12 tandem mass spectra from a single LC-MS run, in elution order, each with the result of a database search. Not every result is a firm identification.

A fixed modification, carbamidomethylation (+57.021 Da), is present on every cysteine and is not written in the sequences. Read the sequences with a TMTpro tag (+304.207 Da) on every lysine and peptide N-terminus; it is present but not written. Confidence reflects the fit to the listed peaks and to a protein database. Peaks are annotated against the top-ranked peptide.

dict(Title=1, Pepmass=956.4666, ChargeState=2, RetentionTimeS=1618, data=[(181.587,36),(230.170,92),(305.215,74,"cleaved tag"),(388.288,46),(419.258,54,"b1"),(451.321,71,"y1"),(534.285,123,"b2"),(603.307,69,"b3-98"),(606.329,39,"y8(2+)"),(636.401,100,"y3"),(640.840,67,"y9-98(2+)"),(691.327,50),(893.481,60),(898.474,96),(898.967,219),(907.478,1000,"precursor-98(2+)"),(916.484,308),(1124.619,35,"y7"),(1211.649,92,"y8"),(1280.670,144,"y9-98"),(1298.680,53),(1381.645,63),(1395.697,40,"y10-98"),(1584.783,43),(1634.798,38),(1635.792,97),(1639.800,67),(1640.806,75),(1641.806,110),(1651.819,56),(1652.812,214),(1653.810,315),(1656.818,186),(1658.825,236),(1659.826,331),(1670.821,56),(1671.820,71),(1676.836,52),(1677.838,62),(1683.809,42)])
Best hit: NDS[+79.9663]SSNMRGQK
Confidence: near certain
Modified residues: phosphorylation on S3; Neutral mass: 1910.919 Da

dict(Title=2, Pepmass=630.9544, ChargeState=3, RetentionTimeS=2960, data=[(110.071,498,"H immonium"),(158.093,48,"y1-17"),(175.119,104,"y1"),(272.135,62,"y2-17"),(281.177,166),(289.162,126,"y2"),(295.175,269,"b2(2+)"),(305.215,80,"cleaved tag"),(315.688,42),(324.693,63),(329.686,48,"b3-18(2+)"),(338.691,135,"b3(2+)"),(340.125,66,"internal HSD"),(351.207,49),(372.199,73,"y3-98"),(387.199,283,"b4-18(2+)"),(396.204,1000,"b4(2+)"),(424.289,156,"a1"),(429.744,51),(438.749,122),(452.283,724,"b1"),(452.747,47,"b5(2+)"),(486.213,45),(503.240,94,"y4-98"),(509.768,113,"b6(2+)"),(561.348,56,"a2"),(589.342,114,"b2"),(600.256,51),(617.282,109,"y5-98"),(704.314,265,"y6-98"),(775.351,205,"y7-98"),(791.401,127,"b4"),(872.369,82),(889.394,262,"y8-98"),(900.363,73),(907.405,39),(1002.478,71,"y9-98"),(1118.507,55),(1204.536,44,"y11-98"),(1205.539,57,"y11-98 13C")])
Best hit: FHSDINASNMT[+79.9663]NR
Confidence: near certain
Modified residues: phosphorylation on T11; Neutral mass: 1889.841 Da

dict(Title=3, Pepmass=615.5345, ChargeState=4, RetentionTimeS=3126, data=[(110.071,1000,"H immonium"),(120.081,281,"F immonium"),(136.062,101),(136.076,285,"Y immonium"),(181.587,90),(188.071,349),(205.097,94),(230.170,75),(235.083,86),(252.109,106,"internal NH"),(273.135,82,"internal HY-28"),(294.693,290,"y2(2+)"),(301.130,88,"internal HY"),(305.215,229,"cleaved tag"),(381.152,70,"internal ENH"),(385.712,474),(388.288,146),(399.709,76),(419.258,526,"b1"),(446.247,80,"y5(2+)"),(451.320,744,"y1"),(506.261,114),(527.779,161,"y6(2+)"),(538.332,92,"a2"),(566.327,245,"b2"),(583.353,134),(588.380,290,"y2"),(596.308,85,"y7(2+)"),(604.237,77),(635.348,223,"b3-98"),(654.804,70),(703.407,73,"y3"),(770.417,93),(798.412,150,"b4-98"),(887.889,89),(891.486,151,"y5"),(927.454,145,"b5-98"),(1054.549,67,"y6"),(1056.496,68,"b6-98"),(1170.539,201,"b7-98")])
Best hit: NFS[+79.9663]YEENHYSTDHK
Confidence: near certain
Modified residues: phosphorylation on S3; Neutral mass: 2458.109 Da

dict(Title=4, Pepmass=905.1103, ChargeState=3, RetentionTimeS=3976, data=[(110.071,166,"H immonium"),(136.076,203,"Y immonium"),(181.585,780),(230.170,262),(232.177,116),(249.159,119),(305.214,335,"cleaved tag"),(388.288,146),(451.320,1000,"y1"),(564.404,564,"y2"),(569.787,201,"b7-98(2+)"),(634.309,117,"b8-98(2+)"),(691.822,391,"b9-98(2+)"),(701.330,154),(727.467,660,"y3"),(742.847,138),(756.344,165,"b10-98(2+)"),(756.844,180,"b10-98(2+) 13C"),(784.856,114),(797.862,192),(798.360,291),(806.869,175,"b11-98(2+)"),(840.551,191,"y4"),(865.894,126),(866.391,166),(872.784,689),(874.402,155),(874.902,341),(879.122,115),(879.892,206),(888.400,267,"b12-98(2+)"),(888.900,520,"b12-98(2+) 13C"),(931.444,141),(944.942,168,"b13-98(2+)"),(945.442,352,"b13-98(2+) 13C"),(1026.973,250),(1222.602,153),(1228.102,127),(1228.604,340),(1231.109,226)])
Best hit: NNERNHS[+79.9663]EDETYIYIK
Confidence: near certain
Modified residues: phosphorylation on S7; Neutral mass: 2712.309 Da

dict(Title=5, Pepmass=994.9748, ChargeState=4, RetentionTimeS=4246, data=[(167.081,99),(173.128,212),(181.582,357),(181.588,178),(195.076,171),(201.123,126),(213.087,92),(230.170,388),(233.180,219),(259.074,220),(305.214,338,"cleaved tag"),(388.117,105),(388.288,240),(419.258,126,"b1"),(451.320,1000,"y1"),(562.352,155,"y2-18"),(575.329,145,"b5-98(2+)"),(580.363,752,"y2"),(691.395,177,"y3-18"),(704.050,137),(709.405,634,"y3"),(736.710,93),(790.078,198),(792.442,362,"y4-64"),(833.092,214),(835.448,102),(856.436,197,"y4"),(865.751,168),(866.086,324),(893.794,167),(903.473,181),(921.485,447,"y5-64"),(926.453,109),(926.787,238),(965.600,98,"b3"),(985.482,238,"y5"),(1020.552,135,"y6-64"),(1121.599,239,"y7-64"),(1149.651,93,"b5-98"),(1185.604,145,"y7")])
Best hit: NKNS[+79.9663]DKS[+79.9663]ETNDEEEVTVEM[+15.9949]EEK
Confidence: toss-up
Next best: NKNS[+79.9663]DKSET[+79.9663]NDEEEVTVEM[+15.9949]EEK [long shot]
The doubt is over which residue is modified.
Neutral mass: 3975.870 Da

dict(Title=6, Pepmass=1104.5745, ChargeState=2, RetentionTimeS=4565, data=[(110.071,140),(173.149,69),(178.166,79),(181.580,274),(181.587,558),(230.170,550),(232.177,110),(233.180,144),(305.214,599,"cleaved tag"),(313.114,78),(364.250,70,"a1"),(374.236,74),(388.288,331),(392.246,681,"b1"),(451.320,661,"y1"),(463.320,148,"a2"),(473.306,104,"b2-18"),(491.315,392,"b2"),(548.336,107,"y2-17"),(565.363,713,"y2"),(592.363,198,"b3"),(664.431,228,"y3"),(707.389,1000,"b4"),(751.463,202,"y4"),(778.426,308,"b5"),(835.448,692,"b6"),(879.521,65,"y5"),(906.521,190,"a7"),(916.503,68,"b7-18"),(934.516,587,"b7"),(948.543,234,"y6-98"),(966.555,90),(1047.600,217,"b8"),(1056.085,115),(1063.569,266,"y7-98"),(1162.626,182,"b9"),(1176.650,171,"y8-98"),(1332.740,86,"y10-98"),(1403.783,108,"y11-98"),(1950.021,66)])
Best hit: SVTDAGVIDS[+79.9663]QSVNK
Confidence: near certain
Modified residues: phosphorylation on S10; Neutral mass: 2207.134 Da

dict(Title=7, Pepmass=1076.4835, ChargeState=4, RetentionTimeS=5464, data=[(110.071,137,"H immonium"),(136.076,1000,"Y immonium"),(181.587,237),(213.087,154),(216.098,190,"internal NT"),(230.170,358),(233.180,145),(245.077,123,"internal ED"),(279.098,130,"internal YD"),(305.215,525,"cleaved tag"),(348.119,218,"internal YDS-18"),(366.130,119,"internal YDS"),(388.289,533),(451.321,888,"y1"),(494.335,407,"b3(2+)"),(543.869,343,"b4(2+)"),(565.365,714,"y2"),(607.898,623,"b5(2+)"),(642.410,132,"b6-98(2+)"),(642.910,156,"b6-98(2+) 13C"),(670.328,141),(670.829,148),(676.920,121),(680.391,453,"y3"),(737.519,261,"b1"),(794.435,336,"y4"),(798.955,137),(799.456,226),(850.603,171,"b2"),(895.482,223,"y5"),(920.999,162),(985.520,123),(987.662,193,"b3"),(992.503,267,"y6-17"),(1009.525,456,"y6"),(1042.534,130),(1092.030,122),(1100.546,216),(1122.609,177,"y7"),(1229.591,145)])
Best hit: KIHVQS[+79.9663]S[+79.9663]EDENEDDEEYDSYINTNDNK
Confidence: long shot
Next best: KIHVQS[+79.9663]SEDENEDDEEYDS[+79.9663]YINTNDNK [long shot]; KIHVQS[+79.9663]SEDENEDDEEY[+79.9663]DSYINTNDNK [long shot]; KIHVQS[+79.9663]SEDENEDDEEYDSY[+79.9663]INTNDNK [long shot]
The doubt is over which residue is modified.
Neutral mass: 4301.905 Da

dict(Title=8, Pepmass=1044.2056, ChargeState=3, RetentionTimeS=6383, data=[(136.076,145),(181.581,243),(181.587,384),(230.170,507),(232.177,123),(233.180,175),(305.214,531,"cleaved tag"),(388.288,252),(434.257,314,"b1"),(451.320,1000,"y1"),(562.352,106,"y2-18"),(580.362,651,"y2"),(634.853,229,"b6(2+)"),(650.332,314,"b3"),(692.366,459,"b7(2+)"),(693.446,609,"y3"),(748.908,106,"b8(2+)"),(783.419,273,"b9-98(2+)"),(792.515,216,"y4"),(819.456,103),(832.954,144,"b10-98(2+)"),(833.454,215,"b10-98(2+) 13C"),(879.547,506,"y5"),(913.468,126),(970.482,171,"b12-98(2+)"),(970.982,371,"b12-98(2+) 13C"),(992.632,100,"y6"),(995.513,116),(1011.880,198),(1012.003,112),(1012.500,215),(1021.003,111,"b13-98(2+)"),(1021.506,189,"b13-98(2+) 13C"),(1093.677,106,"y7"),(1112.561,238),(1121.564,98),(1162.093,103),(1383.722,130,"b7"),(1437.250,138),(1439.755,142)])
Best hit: ETDKADDIS[+79.9663]VCDTISVIEK
Confidence: near certain
Modified residues: phosphorylation on S9; Neutral mass: 3129.595 Da

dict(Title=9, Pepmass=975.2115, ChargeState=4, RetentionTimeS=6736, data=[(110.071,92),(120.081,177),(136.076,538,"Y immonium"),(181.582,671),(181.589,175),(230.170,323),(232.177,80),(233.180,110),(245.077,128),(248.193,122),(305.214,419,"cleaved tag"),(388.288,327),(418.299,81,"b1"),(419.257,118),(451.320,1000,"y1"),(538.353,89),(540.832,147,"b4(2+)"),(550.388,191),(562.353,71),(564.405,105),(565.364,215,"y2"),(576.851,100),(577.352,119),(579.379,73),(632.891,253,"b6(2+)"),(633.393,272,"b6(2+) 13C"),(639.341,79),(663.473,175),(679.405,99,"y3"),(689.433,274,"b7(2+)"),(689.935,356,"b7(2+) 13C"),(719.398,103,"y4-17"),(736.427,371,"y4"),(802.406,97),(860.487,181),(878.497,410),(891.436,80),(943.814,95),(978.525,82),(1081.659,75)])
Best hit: LKDDALLYSNDDEDEDEGCY[+79.9663]LGNNK
Confidence: long shot
Next best: LKDDALLY[+79.9663]SNDDEDEDEGCYLGNNK [long shot]; LKDDALLYS[+79.9663]NDDEDEDEGCYLGNNK [long shot]
The doubt is over which residue is modified.
Neutral mass: 3896.817 Da

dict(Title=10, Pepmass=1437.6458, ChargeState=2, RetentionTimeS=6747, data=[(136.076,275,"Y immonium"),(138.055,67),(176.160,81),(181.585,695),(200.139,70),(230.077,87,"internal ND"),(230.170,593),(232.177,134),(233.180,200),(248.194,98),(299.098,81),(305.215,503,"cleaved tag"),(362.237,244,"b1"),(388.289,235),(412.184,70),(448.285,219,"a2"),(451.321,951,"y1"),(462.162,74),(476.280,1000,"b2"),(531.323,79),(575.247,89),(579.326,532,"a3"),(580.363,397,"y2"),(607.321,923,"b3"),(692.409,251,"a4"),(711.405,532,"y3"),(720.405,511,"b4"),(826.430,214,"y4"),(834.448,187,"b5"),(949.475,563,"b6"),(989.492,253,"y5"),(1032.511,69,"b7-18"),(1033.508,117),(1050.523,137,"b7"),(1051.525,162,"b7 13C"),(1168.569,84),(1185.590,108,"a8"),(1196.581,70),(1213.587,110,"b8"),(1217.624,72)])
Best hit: GNMINDTYYS[+79.9663]DNIYDMEK
Confidence: very likely
Next best: GNMINDTYY[+79.9663]SDNIYDMEK [long shot]
The doubt is over which residue is modified.
Modified residues: phosphorylation on S10; Neutral mass: 2873.277 Da

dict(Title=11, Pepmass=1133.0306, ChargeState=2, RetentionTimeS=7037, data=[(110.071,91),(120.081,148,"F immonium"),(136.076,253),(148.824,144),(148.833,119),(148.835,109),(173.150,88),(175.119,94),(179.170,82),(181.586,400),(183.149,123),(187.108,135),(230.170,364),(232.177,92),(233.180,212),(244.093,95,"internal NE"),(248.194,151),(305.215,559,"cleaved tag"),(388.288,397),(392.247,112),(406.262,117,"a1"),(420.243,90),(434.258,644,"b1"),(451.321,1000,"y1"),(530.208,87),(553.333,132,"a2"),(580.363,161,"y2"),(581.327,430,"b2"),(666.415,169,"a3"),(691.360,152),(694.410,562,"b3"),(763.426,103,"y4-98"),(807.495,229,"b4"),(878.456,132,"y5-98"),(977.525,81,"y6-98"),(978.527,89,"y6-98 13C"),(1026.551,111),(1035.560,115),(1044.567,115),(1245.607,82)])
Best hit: EFIITS[+79.9663]DVDS[+79.9663]NEK
Confidence: toss-up
Next best: EFIIT[+79.9663]SDVDS[+79.9663]NEK [toss-up]
The doubt is over which residue is modified.
Neutral mass: 2264.047 Da

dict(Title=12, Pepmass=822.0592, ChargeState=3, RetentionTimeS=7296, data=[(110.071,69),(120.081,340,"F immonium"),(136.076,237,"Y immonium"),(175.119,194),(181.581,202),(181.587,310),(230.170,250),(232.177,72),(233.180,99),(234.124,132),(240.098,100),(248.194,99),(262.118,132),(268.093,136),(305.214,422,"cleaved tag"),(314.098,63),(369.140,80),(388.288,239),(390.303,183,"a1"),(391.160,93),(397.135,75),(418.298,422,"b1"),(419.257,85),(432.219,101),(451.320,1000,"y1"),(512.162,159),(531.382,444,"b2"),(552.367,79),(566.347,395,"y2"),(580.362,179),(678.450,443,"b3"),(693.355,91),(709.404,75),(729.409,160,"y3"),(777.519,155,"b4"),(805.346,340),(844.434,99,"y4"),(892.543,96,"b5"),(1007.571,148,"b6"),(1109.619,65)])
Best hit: IIFVDDTTS[+79.9663]DEDYDK
Confidence: toss-up
Next best: IIFVDDT[+79.9663]TSDEDYDK [long shot]; IIFVDDTT[+79.9663]SDEDYDK [long shot]
The doubt is over which residue is modified.
Neutral mass: 2463.156 Da

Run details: Sample origin: Plasmodium falciparum 3D7. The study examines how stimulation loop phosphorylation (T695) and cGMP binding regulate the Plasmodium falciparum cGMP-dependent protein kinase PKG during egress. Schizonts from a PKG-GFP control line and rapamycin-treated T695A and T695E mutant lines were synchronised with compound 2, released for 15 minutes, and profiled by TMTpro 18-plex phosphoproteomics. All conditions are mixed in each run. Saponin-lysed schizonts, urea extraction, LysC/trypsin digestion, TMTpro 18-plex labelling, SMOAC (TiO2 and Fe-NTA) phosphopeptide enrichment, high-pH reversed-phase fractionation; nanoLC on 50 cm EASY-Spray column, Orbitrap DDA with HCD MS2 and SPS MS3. Sample details: strain: 3D7; material: schizonts; treatment: compound 2 for 2 h then washout for 15 min; extract: phosphopeptides (SMOAC TiO2 and Fe-NTA), high pH reversed-phase fraction; tmt mix: PKG-GFP control, pkg T695A and pkg T695E lines (rapamycin treated), 3 biological x 2 technical replicates; fraction: 4. The proteins had been digested by trypsin. Fragment spectra were generated by HCD and measured on Orbitrap Eclipse.